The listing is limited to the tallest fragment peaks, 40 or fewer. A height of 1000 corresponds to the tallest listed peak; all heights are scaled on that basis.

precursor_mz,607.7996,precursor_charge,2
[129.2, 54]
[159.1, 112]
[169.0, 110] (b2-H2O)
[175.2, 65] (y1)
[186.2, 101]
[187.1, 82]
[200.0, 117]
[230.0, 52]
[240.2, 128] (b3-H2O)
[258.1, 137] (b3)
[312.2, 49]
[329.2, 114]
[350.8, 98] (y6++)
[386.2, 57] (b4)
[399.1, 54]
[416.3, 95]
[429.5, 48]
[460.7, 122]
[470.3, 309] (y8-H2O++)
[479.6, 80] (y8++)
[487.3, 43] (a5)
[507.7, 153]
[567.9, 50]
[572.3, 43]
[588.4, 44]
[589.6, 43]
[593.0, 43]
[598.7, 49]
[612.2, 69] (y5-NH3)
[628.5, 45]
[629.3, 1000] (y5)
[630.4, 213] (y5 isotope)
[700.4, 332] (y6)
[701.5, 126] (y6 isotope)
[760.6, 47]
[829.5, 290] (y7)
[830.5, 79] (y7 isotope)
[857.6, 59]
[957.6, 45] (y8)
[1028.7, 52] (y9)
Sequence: VSAQEAPGNWR
Conf.: very high, 99%
Mods: none
Theoretical neutral mass: 1213.5840 Da
Explained intensity: 67%
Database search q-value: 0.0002
Observed mass: 1213.585 Da
Order not fixed by the main ion series: V1-S2, P7-W10

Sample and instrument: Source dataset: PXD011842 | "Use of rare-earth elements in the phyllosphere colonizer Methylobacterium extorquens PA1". The sample analysed here came from Methylorubrum extorquens PA1. Sample details: strain: PA1; material: bacterial cells. The proteins had been digested by trypsin. Precursors were fragmented using HCD; instrument: Orbitrap Fusion. Expect fragment mass errors of up to 0.5 m/z.